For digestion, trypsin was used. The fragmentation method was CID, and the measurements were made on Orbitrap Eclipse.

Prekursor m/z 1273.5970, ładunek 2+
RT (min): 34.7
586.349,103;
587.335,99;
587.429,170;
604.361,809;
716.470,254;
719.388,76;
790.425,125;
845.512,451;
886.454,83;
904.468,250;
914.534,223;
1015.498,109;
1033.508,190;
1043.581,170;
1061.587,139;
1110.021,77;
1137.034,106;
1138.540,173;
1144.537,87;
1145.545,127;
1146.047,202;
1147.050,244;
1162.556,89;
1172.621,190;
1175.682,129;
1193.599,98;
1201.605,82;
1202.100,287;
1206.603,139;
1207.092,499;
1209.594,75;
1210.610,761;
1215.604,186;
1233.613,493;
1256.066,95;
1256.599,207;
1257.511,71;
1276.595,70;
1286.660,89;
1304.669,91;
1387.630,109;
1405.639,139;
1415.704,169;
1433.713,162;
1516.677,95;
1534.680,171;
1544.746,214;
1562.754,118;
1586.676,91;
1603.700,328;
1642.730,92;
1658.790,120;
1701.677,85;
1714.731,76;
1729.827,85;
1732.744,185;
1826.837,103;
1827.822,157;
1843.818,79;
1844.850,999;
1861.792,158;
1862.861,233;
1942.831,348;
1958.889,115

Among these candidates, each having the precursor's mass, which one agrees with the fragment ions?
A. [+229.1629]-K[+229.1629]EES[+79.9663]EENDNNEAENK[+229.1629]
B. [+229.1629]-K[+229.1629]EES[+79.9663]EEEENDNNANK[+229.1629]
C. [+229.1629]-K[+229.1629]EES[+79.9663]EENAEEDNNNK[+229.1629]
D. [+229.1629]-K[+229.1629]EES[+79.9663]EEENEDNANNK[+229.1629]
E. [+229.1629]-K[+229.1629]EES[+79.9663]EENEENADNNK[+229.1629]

Candidate E.

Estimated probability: 99%
Fragment ions: y3-H2O at 586.349; y3-NH3 at 587.335; b1 at 587.429; y3 at 604.361; b2 at 716.470; y4 at 719.388; y5 at 790.425; b3 at 845.512; y6-H2O at 886.454; y6 at 904.468; b4-H3PO4 at 914.534; y7-H2O at 1015.498; y7 at 1033.508; b5-H3PO4 at 1043.581; y8-H2O at 1144.537; y8 at 1162.556; b6-H3PO4 at 1172.621; y9 at 1276.595; b7-H3PO4 at 1286.660; y10-H2O at 1387.630; y10 at 1405.639; b8-H3PO4 at 1415.704; y11-H2O at 1516.677; y11 at 1534.680; b9-H3PO4 at 1544.746; y12-H3PO4 at 1603.700; b9 at 1642.730; b10-H3PO4 at 1658.790; y12 at 1701.677; b11-H3PO4 at 1729.827; y13-H3PO4 at 1732.744; b12-H3PO4 at 1844.850; y14-H3PO4 at 1861.792; b12 at 1942.831; b13-H3PO4 at 1958.889